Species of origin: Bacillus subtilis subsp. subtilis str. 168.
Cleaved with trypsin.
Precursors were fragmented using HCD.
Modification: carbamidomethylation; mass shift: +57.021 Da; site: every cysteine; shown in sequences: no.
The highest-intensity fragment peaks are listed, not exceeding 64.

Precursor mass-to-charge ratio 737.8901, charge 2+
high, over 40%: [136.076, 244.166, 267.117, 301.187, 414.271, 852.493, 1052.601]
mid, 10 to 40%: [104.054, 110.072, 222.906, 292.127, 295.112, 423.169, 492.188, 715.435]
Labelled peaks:
244.166: y_2
301.187: y_3
414.271: y_4
715.435: y_7
852.493: y_8
1052.601: y_10
295.112: b_2
423.169: b_3
492.188: b_4-18
267.117: a_2
292.127: internal YQ
104.054: immonium M
110.072: immonium H
136.076: immonium Y
Candidate: MYQSLHTTVIGPK
Confidence: 99%
Mods: none
Elemental formula: C66H107N17O19S
Calculated monoisotopic mass: 1473.7650 Da
Precursor error: +0.4 ppm
Specificity: one end was not made by the enzyme
Order not shown by the fragments: M1-Y2, S4-L5, T7-V9, P12-K13